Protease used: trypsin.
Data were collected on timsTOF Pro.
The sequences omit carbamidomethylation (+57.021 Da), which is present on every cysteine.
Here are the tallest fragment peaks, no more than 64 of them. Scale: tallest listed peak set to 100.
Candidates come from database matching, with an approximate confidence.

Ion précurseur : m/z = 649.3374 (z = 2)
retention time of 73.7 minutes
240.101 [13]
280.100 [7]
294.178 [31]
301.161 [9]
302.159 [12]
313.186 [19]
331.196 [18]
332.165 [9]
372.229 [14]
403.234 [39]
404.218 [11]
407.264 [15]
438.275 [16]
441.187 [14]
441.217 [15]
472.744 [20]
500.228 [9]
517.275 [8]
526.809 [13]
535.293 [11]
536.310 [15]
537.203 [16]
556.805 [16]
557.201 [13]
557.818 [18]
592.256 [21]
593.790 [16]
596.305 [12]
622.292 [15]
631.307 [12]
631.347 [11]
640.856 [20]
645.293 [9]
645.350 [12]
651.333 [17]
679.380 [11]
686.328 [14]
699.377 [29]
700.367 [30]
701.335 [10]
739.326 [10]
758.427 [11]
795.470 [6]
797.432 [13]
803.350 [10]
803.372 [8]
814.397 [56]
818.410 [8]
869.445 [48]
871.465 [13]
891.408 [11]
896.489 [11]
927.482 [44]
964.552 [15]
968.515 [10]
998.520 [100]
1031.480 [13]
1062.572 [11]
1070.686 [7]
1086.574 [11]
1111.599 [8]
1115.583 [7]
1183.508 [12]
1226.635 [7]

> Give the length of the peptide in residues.
11 residues.

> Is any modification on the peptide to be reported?
No modification to report.

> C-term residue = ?
Lysine, written K.

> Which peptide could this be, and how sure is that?
ADIALDYEIFK
How sure: confident, 99%

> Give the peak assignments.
[(294.178, "y(2)"), (407.264, "y(3)"), (536.310, "y(4)"), (699.377, "y(5)"), (814.397, "y(6)"), (927.482, "y(7)"), (998.520, "y(8)"), (1111.599, "y(9)"), (1226.635, "y(10)"), (891.408, "b(8)")]